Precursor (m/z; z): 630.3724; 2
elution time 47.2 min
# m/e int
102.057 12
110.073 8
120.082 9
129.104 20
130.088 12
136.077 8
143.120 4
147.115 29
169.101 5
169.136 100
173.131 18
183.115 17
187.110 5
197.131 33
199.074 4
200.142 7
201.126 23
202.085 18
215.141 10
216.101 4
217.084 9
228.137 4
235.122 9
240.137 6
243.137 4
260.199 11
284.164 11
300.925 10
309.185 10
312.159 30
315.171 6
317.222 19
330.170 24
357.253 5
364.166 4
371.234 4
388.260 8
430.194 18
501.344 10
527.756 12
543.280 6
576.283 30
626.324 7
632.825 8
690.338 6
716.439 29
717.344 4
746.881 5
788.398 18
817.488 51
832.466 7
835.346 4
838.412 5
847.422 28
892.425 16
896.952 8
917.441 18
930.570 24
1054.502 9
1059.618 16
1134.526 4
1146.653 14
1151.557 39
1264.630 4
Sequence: LSELTSQLQLK (99%)
Mods: none
Formula: C55H98N14O19
Theoretical neutral mass: 1258.7133 Da
Precursor mass error: +13.5 ppm
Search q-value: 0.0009
Neutral mass: 1258.730 Da
Specificity: one end was not made by the enzyme
Residues whose order the peaks leave open: S6-Q7
Peak identities: y7 = 817.49, b3-H2O = 312.16, y6 = 716.44, y1 = 147.12, y8 = 930.57, b3 = 330.17, b2 = 201.13, y1-H2O = 129.10, a2 = 173.13, b2-H2O = 183.12, y9 = 1059.62, y10 = 1146.65, y1-NH3 = 130.09, immonium E = 102.06, y2 = 260.20, y4 = 501.34, y3 = 388.26, y3-NH3 = 371.23

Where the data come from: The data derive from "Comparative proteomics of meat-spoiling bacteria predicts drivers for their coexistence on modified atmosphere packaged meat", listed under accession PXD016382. Experimental condition: material: bacterial cells; medium: meat simulation medium; time: exponential growth phase. Protein digestion was performed with trypsin. The fragmentation method was HCD, and the measurements were made on Q Exactive HF-X.